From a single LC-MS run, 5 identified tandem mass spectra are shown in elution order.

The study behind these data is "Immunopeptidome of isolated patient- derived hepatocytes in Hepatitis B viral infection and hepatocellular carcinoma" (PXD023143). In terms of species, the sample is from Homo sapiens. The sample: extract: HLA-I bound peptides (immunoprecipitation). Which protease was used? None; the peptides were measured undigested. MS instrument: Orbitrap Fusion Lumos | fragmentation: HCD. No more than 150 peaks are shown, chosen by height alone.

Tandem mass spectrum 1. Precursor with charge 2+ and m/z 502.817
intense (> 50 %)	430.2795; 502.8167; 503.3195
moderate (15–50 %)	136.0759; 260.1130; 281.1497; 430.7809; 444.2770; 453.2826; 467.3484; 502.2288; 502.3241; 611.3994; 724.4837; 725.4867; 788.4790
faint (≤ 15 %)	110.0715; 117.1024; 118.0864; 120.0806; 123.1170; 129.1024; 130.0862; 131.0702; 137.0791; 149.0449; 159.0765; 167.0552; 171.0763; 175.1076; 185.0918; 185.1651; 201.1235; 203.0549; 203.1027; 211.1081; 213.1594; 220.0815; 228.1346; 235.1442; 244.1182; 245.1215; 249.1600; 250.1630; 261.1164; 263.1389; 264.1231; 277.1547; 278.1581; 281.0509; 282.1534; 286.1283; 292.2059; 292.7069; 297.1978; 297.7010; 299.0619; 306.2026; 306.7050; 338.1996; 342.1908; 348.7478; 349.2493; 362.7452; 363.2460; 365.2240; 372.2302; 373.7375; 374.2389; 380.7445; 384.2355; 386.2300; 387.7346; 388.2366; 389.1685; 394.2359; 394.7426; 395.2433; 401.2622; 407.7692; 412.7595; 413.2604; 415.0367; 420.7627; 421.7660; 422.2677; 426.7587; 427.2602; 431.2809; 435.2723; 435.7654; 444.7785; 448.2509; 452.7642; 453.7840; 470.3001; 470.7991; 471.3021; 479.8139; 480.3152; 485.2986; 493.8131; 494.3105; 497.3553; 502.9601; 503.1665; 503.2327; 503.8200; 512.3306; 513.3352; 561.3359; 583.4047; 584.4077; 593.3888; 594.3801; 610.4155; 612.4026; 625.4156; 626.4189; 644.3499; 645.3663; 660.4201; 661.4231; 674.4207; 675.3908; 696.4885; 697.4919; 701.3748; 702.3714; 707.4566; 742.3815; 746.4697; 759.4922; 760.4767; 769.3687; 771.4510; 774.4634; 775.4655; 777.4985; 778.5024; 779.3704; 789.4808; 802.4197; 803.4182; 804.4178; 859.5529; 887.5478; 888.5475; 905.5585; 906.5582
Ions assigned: {"118.0864": "y1", "281.1497": "y2", "394.2359": "y3", "777.4985": "y6", "905.5585": "y7", "453.2826": "y7(2+)", "228.1346": "b2", "384.2355": "b3", "512.3306": "b4", "611.3994": "b5", "306.2026": "b5(2+)", "724.4837": "b6", "362.7452": "b6(2+)", "887.5478": "b7", "444.2770": "b7(2+)", "263.1389": "y2-H2O", "760.4767": "y6-NH3", "211.1081": "b2-NH3", "593.3888": "b5-H2O", "297.1978": "b5-H2O(2+)", "707.4566": "b6-NH3", "435.2723": "b7-H2O(2+)", "435.7654": "b7-NH3(2+)", "583.4047": "a5", "696.4885": "a6", "859.5529": "a7", "493.8131": "prec-H2O(2+)", "502.8167": "prec(2+)", "185.1651": "int(VL-CO)", "213.1594": "int(VL)", "249.1600": "int(LY-CO)", "277.1547": "int(LY)", "413.2604": "int(QRK)", "497.3553": "int(RKVL)", "136.0759": "imm(Y)", "137.0791": "imm(Y)+i", "250.1630": "int(LY-CO)+i", "278.1581": "int(LY)+i", "282.1534": "y2+i", "297.7010": "b5-H2O(2+)+i", "306.7050": "b5(2+)+i", "363.2460": "b6(2+)+i", "444.7785": "b7(2+)+i", "453.7840": "y7(2+)+i", "494.3105": "prec-H2O(2+)+i", "513.3352": "b4+i", "584.4077": "a5+i", "612.4026": "b5+i", "697.4919": "a6+i", "725.4867": "b6+i", "778.5024": "y6+i", "888.5475": "b7+i", "906.5582": "y7+i"}
Match: VQRKVLYV
Chance of being right: 99%
Also possible: -
Formula: C47H81N13O11; Taxon: Homo sapiens; Precursor neutral mass: 1003.619 Da

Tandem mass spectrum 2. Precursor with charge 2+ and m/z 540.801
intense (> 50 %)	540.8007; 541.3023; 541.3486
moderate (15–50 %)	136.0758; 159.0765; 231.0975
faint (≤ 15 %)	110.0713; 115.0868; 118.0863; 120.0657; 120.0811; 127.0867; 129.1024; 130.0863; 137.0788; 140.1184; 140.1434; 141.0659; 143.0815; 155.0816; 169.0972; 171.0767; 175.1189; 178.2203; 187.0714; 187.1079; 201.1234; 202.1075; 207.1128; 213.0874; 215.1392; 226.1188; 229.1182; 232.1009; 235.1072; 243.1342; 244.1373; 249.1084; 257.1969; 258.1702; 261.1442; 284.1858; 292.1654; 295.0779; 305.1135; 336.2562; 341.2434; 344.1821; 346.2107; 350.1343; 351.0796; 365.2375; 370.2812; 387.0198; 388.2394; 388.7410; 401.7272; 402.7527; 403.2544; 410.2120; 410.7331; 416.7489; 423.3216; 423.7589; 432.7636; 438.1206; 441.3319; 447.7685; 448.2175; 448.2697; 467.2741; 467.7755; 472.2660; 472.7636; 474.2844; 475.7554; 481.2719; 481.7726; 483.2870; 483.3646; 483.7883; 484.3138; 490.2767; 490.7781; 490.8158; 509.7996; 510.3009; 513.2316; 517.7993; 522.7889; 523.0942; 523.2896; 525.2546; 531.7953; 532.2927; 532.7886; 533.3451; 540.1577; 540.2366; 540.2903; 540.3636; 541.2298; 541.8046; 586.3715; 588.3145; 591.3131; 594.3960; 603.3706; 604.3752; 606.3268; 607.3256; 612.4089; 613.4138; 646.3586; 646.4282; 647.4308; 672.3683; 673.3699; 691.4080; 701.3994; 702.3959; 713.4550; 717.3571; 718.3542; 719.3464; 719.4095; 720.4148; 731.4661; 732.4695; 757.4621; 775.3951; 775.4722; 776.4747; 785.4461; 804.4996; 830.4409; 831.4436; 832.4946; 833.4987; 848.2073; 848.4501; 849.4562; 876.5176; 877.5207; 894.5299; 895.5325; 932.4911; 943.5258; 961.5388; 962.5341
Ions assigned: {"120.0657": "y1", "249.1084": "y2", "603.3706": "y5", "731.4661": "y6", "894.5299": "y7", "447.7685": "y7(2+)", "483.2870": "y8(2+)", "187.0714": "b2", "350.1343": "b3", "606.3268": "b5", "719.4095": "b6", "832.4946": "b7", "416.7489": "b7(2+)", "961.5388": "b8", "481.2719": "b8(2+)", "231.0975": "y2-H2O", "344.1821": "y3-H2O", "713.4550": "y6-H2O", "876.5176": "y7-H2O", "474.2844": "y8-H2O(2+)", "588.3145": "b5-H2O", "701.3994": "b6-H2O", "943.5258": "b8-H2O", "472.2660": "b8-H2O(2+)", "159.0765": "a2", "804.4996": "a7", "531.7953": "prec-H2O(2+)", "540.8007": "prec(2+)", "207.1128": "int(AY-CO)", "215.1392": "int(LE-CO)", "235.1072": "int(AY)", "243.1342": "int(LE)", "257.1969": "int(KK)", "292.1654": "int(YK)", "370.2812": "int(KKI)", "483.3646": "int(KKIL)", "484.3138": "int(KILE)", "533.3451": "int(YKKI)", "136.0758": "imm(Y)", "137.0788": "imm(Y)+i", "232.1009": "y2-H2O+i", "244.1373": "int(LE)+i", "448.2697": "y7(2+)+i", "472.7636": "b8-H2O(2+)+i", "481.7726": "b8(2+)+i", "483.7883": "y8(2+)+i", "532.2927": "prec-H2O(2+)+i", "541.3023": "prec(2+)+i", "541.8046": "prec(2+)+2i", "604.3752": "y5+i", "607.3256": "b5+i", "720.4148": "b6+i", "732.4695": "y6+i", "833.4987": "b7+i", "877.5207": "y7-H2O+i", "895.5325": "y7+i", "962.5341": "b8+i"}
Match: DAYKKILET
Chance of being right: 99%
Also possible: -
Formula: C49H81N11O16; Taxon: Homo sapiens; Precursor neutral mass: 1079.587 Da

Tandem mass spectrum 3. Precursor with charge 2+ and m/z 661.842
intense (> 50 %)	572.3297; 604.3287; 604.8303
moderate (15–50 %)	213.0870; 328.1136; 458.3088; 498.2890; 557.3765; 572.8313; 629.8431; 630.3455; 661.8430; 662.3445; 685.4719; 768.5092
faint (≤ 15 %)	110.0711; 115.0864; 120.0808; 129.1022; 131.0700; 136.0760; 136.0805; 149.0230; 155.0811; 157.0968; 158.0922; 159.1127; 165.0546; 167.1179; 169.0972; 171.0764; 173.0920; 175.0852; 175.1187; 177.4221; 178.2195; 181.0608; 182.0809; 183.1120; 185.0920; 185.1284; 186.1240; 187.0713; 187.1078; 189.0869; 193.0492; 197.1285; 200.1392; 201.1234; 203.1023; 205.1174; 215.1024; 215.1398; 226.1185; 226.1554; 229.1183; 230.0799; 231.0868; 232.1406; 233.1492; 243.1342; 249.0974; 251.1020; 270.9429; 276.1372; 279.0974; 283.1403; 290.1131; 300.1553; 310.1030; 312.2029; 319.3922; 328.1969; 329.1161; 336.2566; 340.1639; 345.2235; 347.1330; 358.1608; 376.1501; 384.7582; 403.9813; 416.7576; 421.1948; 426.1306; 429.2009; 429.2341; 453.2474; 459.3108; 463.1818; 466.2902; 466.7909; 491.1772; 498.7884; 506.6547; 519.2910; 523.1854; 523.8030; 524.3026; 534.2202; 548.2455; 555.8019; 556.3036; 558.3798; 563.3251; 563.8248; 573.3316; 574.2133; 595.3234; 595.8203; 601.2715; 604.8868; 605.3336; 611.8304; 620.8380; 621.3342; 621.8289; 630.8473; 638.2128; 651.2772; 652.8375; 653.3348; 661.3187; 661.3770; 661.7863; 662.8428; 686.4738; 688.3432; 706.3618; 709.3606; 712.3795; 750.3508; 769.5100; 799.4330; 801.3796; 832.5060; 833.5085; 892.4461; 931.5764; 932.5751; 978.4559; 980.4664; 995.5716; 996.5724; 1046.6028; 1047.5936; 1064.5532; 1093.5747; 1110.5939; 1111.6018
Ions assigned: {"175.1187": "y1", "232.1406": "y2", "345.2235": "y3", "458.3088": "y4", "557.3765": "y5", "685.4719": "y6", "832.5060": "y7", "416.7576": "y7(2+)", "995.5716": "y8", "498.2890": "y8(2+)", "1110.5939": "y9", "555.8019": "y9(2+)", "604.3287": "y10(2+)", "213.0870": "b2", "328.1136": "b3", "491.1772": "b4", "638.2128": "b5", "978.4559": "b8", "158.0922": "y1-NH3", "328.1969": "y3-NH3", "768.5092": "y7-CH4SO", "384.7582": "y7-CH4SO(2+)", "931.5764": "y8-CH4SO", "466.2902": "y8-CH4SO(2+)", "1046.6028": "y9-CH4SO", "1093.5747": "y9-NH3", "523.8030": "y9-CH4SO(2+)", "572.3297": "y10-CH4SO(2+)", "595.3234": "y10-H2O(2+)", "310.1030": "b3-H2O", "574.2133": "b5-CH4SO", "801.3796": "b7-CH4SO", "185.0920": "a2", "463.1818": "a4", "629.8431": "prec-CH4SO(2+)", "652.8375": "prec-H2O(2+)", "653.3348": "prec-NH3(2+)", "661.8430": "prec(2+)", "251.1020": "int(DY-CO)", "276.1372": "int(M[+15.9949]K)", "279.0974": "int(DY)", "376.1501": "int(PDY)", "426.1306": "int(DYM[+15.9949])", "523.1854": "int(PDYM[+15.9949])", "651.2772": "int(PDYM[+15.9949]K)", "750.3508": "int(PDYM[+15.9949]KV)", "136.0760": "imm(Y)", "329.1161": "b3+i", "459.3108": "y4+i", "466.7909": "y8-CH4SO(2+)+i", "498.7884": "y8(2+)+i", "524.3026": "y9-CH4SO(2+)+i", "556.3036": "y9(2+)+i", "558.3798": "y5+i", "572.8313": "y10-CH4SO(2+)+i", "573.3316": "y10-CH4SO(2+)+2i", "595.8203": "y10-H2O(2+)+i", "604.8303": "y10(2+)+i", "605.3336": "y10(2+)+2i", "630.3455": "prec-CH4SO(2+)+i", "630.8473": "prec-CH4SO(2+)+2i", "662.3445": "prec(2+)+i", "662.8428": "prec(2+)+2i", "686.4738": "y6+i", "769.5100": "y7-CH4SO+i", "833.5085": "y7+i", "932.5751": "y8-CH4SO+i", "996.5724": "y8+i", "1111.6018": "y9+i"}
Match: DPDYM[+15.9949]KVILGR
Chance of being right: 99%
Also possible: -
Formula: C58H95N15O18S; Precursor neutral mass: 1321.669 Da

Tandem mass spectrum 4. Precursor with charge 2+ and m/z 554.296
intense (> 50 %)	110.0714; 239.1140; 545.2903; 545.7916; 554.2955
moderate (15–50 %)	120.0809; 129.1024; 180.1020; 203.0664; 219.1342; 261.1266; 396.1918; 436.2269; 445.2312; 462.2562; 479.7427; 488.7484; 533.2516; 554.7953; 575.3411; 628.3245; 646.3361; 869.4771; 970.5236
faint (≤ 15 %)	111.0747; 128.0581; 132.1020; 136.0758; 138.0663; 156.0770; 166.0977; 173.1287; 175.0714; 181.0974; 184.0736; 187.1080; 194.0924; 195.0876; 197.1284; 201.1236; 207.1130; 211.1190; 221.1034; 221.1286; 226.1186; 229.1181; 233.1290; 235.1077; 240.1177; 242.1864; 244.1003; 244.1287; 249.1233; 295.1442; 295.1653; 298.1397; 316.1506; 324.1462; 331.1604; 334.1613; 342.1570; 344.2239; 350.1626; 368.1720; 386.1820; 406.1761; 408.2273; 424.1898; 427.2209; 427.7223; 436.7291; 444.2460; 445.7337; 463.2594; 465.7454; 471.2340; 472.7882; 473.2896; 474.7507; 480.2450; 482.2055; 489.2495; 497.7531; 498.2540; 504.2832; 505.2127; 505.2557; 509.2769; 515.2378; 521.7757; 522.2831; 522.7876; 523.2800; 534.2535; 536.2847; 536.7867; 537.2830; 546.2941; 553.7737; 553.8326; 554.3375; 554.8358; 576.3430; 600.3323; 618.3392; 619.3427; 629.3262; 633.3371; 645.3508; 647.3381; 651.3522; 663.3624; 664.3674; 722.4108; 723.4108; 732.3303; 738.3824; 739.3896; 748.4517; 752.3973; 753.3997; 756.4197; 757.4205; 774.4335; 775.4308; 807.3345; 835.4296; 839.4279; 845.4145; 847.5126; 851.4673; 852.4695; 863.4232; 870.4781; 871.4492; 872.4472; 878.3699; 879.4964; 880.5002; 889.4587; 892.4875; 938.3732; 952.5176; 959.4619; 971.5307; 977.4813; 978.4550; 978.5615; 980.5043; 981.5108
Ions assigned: {"132.1020": "y1", "219.1342": "y2", "334.1613": "y3", "462.2562": "y4", "575.3411": "y5", "722.4108": "y6", "869.4771": "y7", "970.5236": "y8", "239.1140": "b2", "386.1820": "b3", "533.2516": "b4", "646.3361": "b5", "774.4335": "b6", "889.4587": "b7", "445.2312": "b7(2+)", "488.7484": "b8(2+)", "201.1236": "y2-H2O", "316.1506": "y3-H2O", "444.2460": "y4-H2O", "851.4673": "y7-H2O", "952.5176": "y8-H2O", "221.1034": "b2-H2O", "368.1720": "b3-H2O", "515.2378": "b4-H2O", "628.3245": "b5-H2O", "756.4197": "b6-H2O", "871.4492": "b7-H2O", "436.2269": "b7-H2O(2+)", "959.4619": "b8-NH3", "479.7427": "b8-H2O(2+)", "211.1190": "a2", "505.2557": "a4", "618.3392": "a5", "545.2903": "prec-H2O(2+)", "554.2955": "prec(2+)", "175.0714": "int(DS-CO)", "203.0664": "int(DS)", "221.1286": "int(TF-CO)", "242.1864": "int(IK)", "244.1287": "int(KD)", "249.1233": "int(TF)", "295.1442": "int(FF)", "331.1604": "int(KDS)", "396.1918": "int(TFF)", "408.2273": "int(FFI)", "504.2832": "int(FIKD)", "509.2769": "int(TFFI)", "110.0714": "imm(H)", "120.0809": "imm(F)", "111.0747": "imm(H)+i", "240.1177": "b2+i", "436.7291": "b7-H2O(2+)+i", "445.7337": "b7(2+)+i", "463.2594": "y4+i", "480.2450": "b8-H2O(2+)+i", "489.2495": "b8(2+)+i", "534.2535": "b4+i", "545.7916": "prec-H2O(2+)+i", "546.2941": "prec-H2O(2+)+2i", "554.7953": "prec(2+)+i", "576.3430": "y5+i", "619.3427": "a5+i", "629.3262": "b5-H2O+i", "647.3381": "b5+i", "723.4108": "y6+i", "757.4205": "b6-H2O+i", "775.4308": "b6+i", "852.4695": "y7-H2O+i", "870.4781": "y7+i", "872.4472": "b7-H2O+i", "971.5307": "y8+i"}
Match: HTFFIKDSL
Chance of being right: 99%
Also possible: -
Formula: C53H78N12O14; Taxon: Homo sapiens; Precursor neutral mass: 1106.577 Da

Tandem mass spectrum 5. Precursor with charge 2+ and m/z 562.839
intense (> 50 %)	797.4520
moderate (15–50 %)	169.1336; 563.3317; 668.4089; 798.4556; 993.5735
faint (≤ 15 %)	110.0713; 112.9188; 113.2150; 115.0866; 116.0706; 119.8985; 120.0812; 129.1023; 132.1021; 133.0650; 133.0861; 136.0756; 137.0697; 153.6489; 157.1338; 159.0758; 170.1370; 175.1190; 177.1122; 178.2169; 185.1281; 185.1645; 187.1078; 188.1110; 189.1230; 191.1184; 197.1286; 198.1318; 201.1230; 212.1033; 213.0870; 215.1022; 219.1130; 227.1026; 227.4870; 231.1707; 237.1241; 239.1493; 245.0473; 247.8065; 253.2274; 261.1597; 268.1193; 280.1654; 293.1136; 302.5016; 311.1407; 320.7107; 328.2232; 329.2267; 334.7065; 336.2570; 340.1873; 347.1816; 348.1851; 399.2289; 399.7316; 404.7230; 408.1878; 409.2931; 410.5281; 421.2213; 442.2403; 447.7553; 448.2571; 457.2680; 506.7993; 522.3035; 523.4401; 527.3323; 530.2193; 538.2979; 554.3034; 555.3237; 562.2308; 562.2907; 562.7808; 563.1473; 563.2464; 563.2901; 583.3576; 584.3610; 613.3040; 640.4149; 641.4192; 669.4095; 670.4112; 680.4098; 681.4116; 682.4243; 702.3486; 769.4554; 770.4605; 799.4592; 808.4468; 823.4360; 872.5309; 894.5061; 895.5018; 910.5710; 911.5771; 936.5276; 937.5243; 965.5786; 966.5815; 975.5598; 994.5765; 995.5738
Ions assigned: {"132.1021": "y1", "231.1707": "y2", "328.2232": "y3", "457.2680": "y4", "910.5710": "y8", "215.1022": "b2", "442.2403": "b4", "555.3237": "b5", "668.4089": "b6", "334.7065": "b6(2+)", "797.4520": "b7", "399.2289": "b7(2+)", "894.5061": "b8", "447.7553": "b8(2+)", "993.5735": "b9", "538.2979": "b5-NH3", "975.5598": "b9-H2O", "187.1078": "a2", "527.3323": "a5", "640.4149": "a6", "769.4554": "a7", "965.5786": "a9", "169.1336": "int(PV-CO)", "197.1286": "int(PV)", "227.1026": "int(EP)", "340.1873": "int(LEP)", "170.1370": "int(PV-CO)+i", "188.1110": "a2+i", "198.1318": "int(PV)+i", "329.2267": "y3+i", "399.7316": "b7(2+)+i", "448.2571": "b8(2+)+i", "641.4192": "a6+i", "669.4095": "b6+i", "670.4112": "b6+2i", "770.4605": "a7+i", "798.4556": "b7+i", "799.4592": "b7+2i", "895.5018": "b8+i", "911.5771": "y8+i", "966.5815": "a9+i", "994.5765": "b9+i", "995.5738": "b9+2i"}
Match: DVARILEPVL
Chance of being right: 99%
Also possible: -
Formula: C51H89N13O15; Taxon: Homo sapiens; Precursor neutral mass: 1123.663 Da